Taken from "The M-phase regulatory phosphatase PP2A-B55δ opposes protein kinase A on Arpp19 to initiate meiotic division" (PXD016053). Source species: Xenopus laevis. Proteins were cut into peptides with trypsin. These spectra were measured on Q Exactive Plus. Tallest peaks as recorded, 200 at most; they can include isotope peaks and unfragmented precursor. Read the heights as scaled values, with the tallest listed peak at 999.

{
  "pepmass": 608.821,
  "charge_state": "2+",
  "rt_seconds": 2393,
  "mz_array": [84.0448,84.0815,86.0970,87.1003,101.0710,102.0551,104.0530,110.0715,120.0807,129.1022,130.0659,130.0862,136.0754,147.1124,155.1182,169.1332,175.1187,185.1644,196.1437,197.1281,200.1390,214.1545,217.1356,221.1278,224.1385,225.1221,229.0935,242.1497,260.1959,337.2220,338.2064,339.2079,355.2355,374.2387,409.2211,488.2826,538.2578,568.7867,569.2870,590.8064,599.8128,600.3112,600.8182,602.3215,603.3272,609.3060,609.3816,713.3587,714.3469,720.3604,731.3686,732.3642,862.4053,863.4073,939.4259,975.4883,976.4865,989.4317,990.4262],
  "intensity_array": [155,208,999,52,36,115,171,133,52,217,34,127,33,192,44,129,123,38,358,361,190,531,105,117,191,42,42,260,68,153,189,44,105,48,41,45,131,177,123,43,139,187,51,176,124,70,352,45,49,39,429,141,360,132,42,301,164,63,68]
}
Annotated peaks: 84.0448: Imm-E-H2O | 84.0815: Imm-K-NH3 | 86.0970: Imm-L/I | 87.1003: Imm-L/I M+1 | 101.0710: a1 | 102.0551: Imm-E | 104.0530: Imm-M | 129.1022: y1-H2O | 130.0862: y1-NH3 | 147.1124: y1 | 214.1545: a2 | 224.1385: b2-H2O | 225.1221: b2-NH3 | 229.0935: internal NN | 242.1497: b2 | 260.1959: y2 | 337.2220: b3-H2O | 338.2064: b3-NH3 | 339.2079: b3-NH3 M+1 | 355.2355: b3 | 374.2387: y3 | 488.2826: y4 | 599.8128: p-H2O²⁺ | 600.3112: p-NH3²⁺ | 600.8182: p-NH3²⁺ M+1 | 602.3215: y5 | 603.3272: y5 M+1 | 713.3587: y6-H2O | 714.3469: y6-NH3 | 731.3686: y6 | 862.4053: y7 | 863.4073: y7 M+1 | 939.4259: b8-H2O | 975.4883: y8 | 976.4865: y8 M+1
Likeliest peptide: QLLMENNNLK
Certainty: very strong
Modified residues: none
Chemical formula: C51H89N15O17S
Calculated mass: 1215.6282 Da
Bond coverage: 8 of 9
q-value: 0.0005
Precursor neutral mass: 1215.627 Da
Order not fixed by the main ion series: Q1-L2